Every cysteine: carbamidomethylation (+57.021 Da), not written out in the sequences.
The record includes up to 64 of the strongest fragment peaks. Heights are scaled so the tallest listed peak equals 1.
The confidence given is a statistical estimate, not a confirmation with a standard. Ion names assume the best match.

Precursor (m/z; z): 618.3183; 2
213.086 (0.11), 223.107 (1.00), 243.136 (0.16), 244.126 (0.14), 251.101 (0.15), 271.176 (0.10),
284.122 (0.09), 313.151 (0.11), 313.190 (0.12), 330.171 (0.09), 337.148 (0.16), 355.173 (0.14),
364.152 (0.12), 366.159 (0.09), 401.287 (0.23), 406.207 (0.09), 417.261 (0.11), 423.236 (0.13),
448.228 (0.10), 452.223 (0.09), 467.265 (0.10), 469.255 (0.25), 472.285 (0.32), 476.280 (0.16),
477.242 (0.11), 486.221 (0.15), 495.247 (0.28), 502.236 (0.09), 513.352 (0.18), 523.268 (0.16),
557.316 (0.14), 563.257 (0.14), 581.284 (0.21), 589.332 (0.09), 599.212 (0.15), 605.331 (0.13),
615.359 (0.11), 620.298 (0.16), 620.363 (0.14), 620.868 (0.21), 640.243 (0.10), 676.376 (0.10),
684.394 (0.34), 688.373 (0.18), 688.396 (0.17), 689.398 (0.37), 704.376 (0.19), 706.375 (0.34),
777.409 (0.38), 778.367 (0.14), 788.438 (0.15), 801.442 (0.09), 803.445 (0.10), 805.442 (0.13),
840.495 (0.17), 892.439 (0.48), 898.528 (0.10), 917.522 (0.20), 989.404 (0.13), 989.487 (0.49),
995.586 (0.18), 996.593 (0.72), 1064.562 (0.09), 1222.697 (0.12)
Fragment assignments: 476.280 -> y4 | 605.331 -> y5 +E | 706.375 -> y6 +T | 777.409 -> y7 +A | 892.439 -> y8 +D | 989.487 -> y9 +P | 495.247 -> y9 2+ | 688.373 -> y6-H2O | 284.122 -> internal PDA
ID: VFPDATESLTR - very high, 99%
Mods: none
Chemical formula: C54H86N14O19
Calculated monoisotopic mass: 1234.6194 Da
Mass error: +2.2 ppm
Matched intensity: 21%
Bonds covered: 6 of 10
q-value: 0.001

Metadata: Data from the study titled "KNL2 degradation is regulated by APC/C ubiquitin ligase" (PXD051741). organism=Arabidopsis thaliana. The sample: extract: IgG bead affinity purification, in-gel tryptic digest. Proteins were proteolysed with trypsin. Acquisition instrument: maXis.